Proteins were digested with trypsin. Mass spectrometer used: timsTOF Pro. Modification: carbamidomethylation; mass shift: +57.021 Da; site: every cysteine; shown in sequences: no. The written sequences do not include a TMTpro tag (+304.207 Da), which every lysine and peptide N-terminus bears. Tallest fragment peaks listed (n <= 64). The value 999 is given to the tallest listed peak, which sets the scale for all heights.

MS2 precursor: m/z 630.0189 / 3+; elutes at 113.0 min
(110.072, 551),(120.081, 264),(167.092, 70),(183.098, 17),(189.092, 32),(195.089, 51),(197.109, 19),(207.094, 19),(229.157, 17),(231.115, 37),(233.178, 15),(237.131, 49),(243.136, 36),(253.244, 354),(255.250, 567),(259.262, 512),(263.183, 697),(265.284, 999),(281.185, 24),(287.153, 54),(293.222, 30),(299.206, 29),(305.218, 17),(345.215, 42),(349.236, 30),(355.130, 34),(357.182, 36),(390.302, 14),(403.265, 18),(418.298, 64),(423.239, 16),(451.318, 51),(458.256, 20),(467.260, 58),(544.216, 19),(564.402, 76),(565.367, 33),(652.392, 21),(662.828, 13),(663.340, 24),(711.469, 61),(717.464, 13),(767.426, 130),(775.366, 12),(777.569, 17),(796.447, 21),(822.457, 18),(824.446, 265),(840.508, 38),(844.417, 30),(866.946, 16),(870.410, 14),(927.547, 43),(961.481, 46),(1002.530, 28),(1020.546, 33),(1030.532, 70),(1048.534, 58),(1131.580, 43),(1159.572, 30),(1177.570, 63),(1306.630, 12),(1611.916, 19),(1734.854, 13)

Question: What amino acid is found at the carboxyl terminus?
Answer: Lysine, symbol K.

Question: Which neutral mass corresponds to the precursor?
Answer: Multiplying (m/z − 1.00728) by 3 gives a neutral mass of 1887.035 Da.

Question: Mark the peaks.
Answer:
451.318	y1
564.402	y2
711.469	y3
840.508	y4
927.547	y5
418.298	b1
565.367	b2
652.392	b3
767.426	b4
824.446	b5
1048.534	b7
1177.570	b8
662.828	b9²⁺
1030.532	b7-H2O
1159.572	b8-H2O
1306.630	b9-H2O
390.302	a1
796.447	a5
1020.546	a7
110.072	immonium H
120.081	immonium F

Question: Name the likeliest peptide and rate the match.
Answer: {"LFSDGHSEFLK": "99%"}

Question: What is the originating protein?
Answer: Protein disulfide-isomerase (Pdia3, Q91Z81), residues 163 to 173 (not unique: other genes encoding it, 2).